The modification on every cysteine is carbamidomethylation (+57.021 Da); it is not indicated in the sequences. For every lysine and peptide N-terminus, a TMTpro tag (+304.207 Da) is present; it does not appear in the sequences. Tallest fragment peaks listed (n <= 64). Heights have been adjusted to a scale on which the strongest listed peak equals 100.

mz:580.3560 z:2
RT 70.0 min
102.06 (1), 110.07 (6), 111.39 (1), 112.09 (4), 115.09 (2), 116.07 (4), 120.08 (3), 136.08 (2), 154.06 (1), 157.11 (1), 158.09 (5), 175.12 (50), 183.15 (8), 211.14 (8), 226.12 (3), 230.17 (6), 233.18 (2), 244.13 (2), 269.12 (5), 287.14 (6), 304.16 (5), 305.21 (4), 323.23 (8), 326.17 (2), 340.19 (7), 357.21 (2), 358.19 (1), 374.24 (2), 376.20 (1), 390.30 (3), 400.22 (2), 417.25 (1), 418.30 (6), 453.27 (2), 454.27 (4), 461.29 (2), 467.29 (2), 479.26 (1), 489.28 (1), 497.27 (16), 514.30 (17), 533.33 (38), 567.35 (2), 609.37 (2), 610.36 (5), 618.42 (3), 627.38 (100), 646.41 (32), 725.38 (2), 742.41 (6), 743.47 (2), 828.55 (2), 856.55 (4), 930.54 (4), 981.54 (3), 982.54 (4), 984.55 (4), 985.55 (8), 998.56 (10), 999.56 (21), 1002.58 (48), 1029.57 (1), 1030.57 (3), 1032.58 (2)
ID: LDLPIER
Reliability: toss-up
Also possible: IDIPLER - toss-up
Precursor neutral mass: 1158.697 Da
Fragment annotation for the first candidate: E immonium (102.06) | R-NH3 immonium (112.09) | y1-H2O (157.11) | y1-NH3 (158.09) | y1 (175.12) | int. LP-CO (183.15) | int. LP (211.14) | y2-NH3 (287.14) | y2 (304.16) | whole tag (305.21) | int. DLP (326.17) | int. PIE (340.19) | a1 (390.30) | y3-NH3 (400.22) | y3 (417.25) | b1 (418.30) | int. LPIE (453.27) | y4-NH3 (497.27) | y4 (514.30) | b2 (533.33) | y5-H2O (609.37) | y5-NH3 (610.36) | a3 (618.42) | y5 (627.38) | b3 (646.41) | y6-NH3 (725.38) | y6 (742.41) | b4 (743.47) | a5 (828.55) | b5 (856.55)

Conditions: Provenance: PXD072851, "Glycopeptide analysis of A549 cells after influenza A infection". Sample details: organism: Homo sapiens; influenza A virus; strain: A549; material: cells; fraction: F13. The sample was digested using trypsin. The spectra were recorded with HCD fragmentation.